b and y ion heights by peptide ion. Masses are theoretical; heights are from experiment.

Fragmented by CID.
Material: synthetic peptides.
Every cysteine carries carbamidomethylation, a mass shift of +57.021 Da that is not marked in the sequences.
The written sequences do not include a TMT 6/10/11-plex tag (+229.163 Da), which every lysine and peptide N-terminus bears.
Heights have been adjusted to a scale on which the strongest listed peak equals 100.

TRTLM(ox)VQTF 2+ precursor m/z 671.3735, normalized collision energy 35
506.268	50	y(8)++
538.310	100	b(7)++
588.834	100	b(8)++
641.296	33	y(5)+
1075.613	17	b(7)+

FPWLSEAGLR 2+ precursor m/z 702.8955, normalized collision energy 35
345.224	1	y(3)+
377.239	34	b(1)+
416.262	20	y(4)+
545.304	1	y(5)+
632.336	8	y(6)+
660.371	5	b(3)+
745.420	7	y(7)+
773.455	8	b(4)+
860.487	3	b(5)+
931.500	3	y(8)+
989.529	16	b(6)+
1028.552	100	y(9)+
1060.567	4	b(7)+
1117.588	6	b(8)+
1230.672	5	b(9)+

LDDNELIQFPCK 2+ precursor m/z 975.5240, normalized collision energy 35
343.254	5	b(1)+
376.276	14	y(1)+
458.281	21	b(2)+
536.306	7	y(2)+
573.308	51	b(3)+
632.352	7	y(8)++
633.359	100	y(3)+
687.351	9	b(4)+
689.374	1	y(9)++
780.428	56	y(4)+
816.394	37	b(5)+
908.486	40	y(5)+
929.478	52	b(6)+
1021.570	25	y(6)+
1042.562	49	b(7)+
1134.654	18	y(7)+
1170.620	55	b(8)+
1263.697	5	y(8)+
1317.689	44	b(9)+
1377.740	32	y(9)+
1492.767	12	y(10)+
1574.772	3	b(11)+
1607.794	5	y(11)+

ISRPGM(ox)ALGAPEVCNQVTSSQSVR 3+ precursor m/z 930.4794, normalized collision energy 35
576.310	14	y(5)+
586.387	29	b(3)+
600.342	43	b(10)++
663.342	29	y(6)+
682.833	29	y(12)++
764.390	100	y(7)+
887.497	14	b(6)+
899.961	43	b(15)++
916.452	14	y(17)++
963.990	43	b(16)++
991.517	29	y(9)+
1013.524	43	b(17)++
1105.560	43	y(10)+
1107.564	14	b(19)++
1199.677	43	b(10)+
1265.590	57	y(11)+
1308.160	14	b(23)++
1364.659	29	y(12)+
1590.754	29	y(14)+

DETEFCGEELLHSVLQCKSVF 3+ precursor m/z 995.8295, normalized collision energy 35
345.197	11	b(1)+
474.240	11	b(2)+
555.813	3	y(7)++
575.287	9	b(3)+
605.347	3	y(8)++
648.863	9	y(9)++
704.330	49	b(4)+
709.445	37	y(4)+
717.392	31	y(10)++
773.934	14	y(11)++
830.476	17	y(12)++
845.385	100	b(12)++
851.398	46	b(5)+
869.475	63	y(5)+
888.901	57	b(13)++
894.998	9	y(13)++
938.435	40	b(14)++
959.519	6	y(14)++
997.534	3	y(6)+
1011.429	40	b(6)+
1059.007	54	b(16)++
1068.451	29	b(7)+
1110.618	100	y(7)+
1139.022	9	b(17)++
1141.579	20	y(17)++
1197.493	34	b(8)+
1206.100	9	y(18)++
1209.686	49	y(8)+
1256.624	23	y(19)++
1296.718	86	y(9)+
1317.651	3	b(18)++
1321.146	9	y(20)++
1326.536	51	b(9)+
1433.777	49	y(10)+
1439.620	69	b(10)+
1546.861	14	y(11)+
1552.704	86	b(11)+

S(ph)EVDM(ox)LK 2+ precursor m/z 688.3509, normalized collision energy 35
376.276	44	y(1)+
397.169	19	b(1)+
489.360	19	y(2)+
490.270	5	y(6)++
526.211	9	b(2)+
625.280	34	b(3)+
636.395	100	y(3)+
740.307	98	b(4)+
751.422	25	y(4)+
850.491	23	y(5)+
887.342	8	b(5)+
979.533	23	y(6)+
1000.426	20	b(6)+

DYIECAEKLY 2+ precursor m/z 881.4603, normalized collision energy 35
345.197	26	b(1)+
508.260	29	b(2)+
621.345	25	b(3)+
652.423	25	y(3)+
734.381	100	b(8)++
750.387	33	b(4)+
781.466	13	y(4)+
790.923	72	b(9)++
852.503	13	y(5)+
910.418	12	b(5)+
981.455	13	b(6)+
1012.534	34	y(6)+
1110.497	30	b(7)+
1141.576	35	y(7)+
1254.660	16	y(8)+
1417.724	21	y(9)+

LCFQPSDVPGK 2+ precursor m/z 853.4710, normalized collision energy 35
343.254	9	b(1)+
376.276	12	y(1)+
433.297	5	y(2)+
503.285	13	b(2)+
530.350	81	y(3)+
629.418	94	y(4)+
650.353	15	b(3)+
744.445	4	y(5)+
778.412	70	b(4)+
831.477	4	y(6)+
928.530	61	y(7)+
962.497	3	b(6)+
1056.589	4	y(8)+
1077.524	100	b(7)+
1176.592	44	b(8)+
1203.657	8	y(9)+
1330.666	3	b(10)+
1363.688	10	y(10)+

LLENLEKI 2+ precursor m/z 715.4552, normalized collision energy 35
343.254	97	b(1)+
456.338	100	b(2)+
489.360	27	y(2)+
585.381	60	b(3)+
618.402	13	y(3)+
649.908	57	b(7)++
699.424	17	b(4)+
731.486	10	y(4)+
812.508	13	b(5)+
845.529	27	y(5)+
941.551	20	b(6)+
974.572	23	y(6)+
1087.656	30	y(7)+

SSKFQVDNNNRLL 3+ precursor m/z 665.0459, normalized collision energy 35
317.202	3	b(1)+
381.250	8	b(3)++
401.287	1	y(3)+
404.234	1	b(2)+
454.784	8	b(4)++
515.330	3	y(4)+
518.813	33	b(5)++
568.347	29	b(6)++
616.823	7	y(10)++
625.861	100	b(7)++
629.373	5	y(5)+
682.882	10	b(8)++
739.904	11	b(9)++
743.416	81	y(6)+
761.492	2	b(3)+
795.452	4	y(11)++
796.925	13	b(10)++
838.968	8	y(12)++
858.443	22	y(7)+
874.976	3	b(11)++
908.561	2	b(4)+
957.511	10	y(8)+
1036.619	1	b(5)+
1085.570	4	y(9)+
1232.638	3	y(10)+

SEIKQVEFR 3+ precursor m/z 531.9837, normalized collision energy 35
175.119	4	y(1)+
317.202	1	b(1)+
322.187	55	y(2)+
446.245	5	b(2)+
451.230	1	y(3)+
458.797	8	b(4)++
518.311	2	y(6)++
550.298	2	y(4)+
559.329	3	b(3)+
572.361	19	b(6)++
574.853	9	y(7)++
636.882	100	b(7)++
639.374	3	y(8)++
678.357	1	y(5)+
710.416	14	b(8)++

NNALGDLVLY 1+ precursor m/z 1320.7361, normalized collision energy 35
458.256	6	b(2)+
529.293	11	b(3)+
642.377	15	b(4)+
699.399	7	b(5)+
814.426	95	b(6)+
927.510	60	b(7)+
1026.578	100	b(8)+
1139.662	86	b(9)+

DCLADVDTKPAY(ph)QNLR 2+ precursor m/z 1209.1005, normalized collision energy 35
345.197	2	b(1)+
505.228	4	b(2)+
530.305	2	y(4)+
618.312	11	b(3)+
689.349	13	b(4)+
700.368	4	y(9)++
738.892	2	b(9)++
773.334	4	y(5)+
787.418	4	b(10)++
804.376	84	b(5)+
807.416	6	y(11)++
844.371	3	y(6)+
864.930	3	y(12)++
900.448	1	y(13)++
903.444	15	b(6)+
941.424	36	y(7)+
956.990	2	y(14)++
1018.471	100	b(7)+
1037.005	39	y(15)++
1065.503	1	b(14)++
1119.519	5	b(8)+
1122.045	5	b(15)++
1298.682	6	y(8)+
1399.730	72	y(9)+
1476.777	26	b(9)+
1514.757	11	y(10)+
1613.825	37	y(11)+
1644.867	3	b(11)+
1728.852	4	y(12)+
1799.889	2	y(13)+
1887.896	1	b(12)+

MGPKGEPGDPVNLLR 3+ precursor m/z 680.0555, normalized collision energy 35
361.211	2	b(1)+
418.232	1	b(2)+
436.775	1	b(4)++
465.286	2	b(5)++
529.807	22	b(6)++
606.844	1	b(8)++
664.358	100	b(9)++
711.451	59	y(6)+
712.884	23	b(10)++
762.441	2	y(12)++
810.967	3	y(13)++
819.440	7	b(12)++
839.478	8	y(14)++
875.982	7	b(13)++
932.524	5	b(14)++
980.552	10	y(9)+
1058.607	1	b(6)+